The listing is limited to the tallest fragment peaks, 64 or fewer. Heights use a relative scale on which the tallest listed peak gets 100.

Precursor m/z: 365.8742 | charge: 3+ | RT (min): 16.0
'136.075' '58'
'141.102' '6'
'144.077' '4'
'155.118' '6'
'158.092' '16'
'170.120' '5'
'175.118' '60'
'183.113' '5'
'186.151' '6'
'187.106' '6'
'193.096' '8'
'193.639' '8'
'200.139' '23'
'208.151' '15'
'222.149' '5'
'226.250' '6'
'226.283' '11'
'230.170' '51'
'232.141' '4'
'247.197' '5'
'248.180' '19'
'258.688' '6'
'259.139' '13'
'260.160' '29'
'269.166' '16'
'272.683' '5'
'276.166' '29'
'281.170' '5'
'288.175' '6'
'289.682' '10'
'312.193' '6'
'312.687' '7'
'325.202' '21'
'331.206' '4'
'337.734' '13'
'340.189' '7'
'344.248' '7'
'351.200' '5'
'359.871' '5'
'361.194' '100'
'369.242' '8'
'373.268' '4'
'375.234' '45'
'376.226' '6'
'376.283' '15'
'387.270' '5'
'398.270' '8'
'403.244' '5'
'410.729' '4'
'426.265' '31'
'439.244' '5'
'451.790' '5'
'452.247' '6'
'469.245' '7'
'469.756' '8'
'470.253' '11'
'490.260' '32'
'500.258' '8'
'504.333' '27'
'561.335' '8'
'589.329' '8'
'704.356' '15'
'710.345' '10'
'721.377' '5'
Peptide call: (+229.16)-RGYDVTR - 99%
PTMs: a TMT 6/10/11-plex tag on the N-terminus
Elemental formula: C44[13C]4H79N14[15N]O14
Mass error: -2.5 ppm
Intensity explained: 56%
Backbone bonds with an ion: 6 of 6
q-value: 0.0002
Source protein: NADP-dependent malic enzyme, mitochondrial (ME3, Q16798)
Protein's organism: Homo sapiens
Neutral mass: 1094.601 Da
What each peak is: b4 2+ = 361.194, y1 = 175.118, Imm-Y = 136.075, cleaved tag = 230.170, y3 = 375.234, y4 = 490.260, b2-NH3 = 426.265, y2 = 276.166, y1-NH3 = 158.092, b4-NH3 = 704.356, y2-NH3 = 259.139, y6 = 710.345, b1 2+ = 193.639, b3-NH3 = 589.329, b6-H2O 2+ = 452.247, b2 2+ = 222.149, b4 = 721.377, p-H2O 3+ = 359.871, b5 2+ = 410.729

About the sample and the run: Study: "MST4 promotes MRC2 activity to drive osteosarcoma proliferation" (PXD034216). Sample origin: Homo sapiens. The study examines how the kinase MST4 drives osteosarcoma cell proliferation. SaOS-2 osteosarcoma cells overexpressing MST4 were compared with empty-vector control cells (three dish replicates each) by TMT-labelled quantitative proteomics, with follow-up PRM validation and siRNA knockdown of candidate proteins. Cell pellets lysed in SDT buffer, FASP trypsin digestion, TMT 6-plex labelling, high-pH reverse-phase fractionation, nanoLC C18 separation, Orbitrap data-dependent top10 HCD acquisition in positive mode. Experimental condition: strain: SaOS-2; material: osteosarcoma cells; tmt mix: MST4 overexpression and empty vector control, three replicates each. Digested with trypsin. Fragment spectra were generated by HCD and measured on Orbitrap Fusion.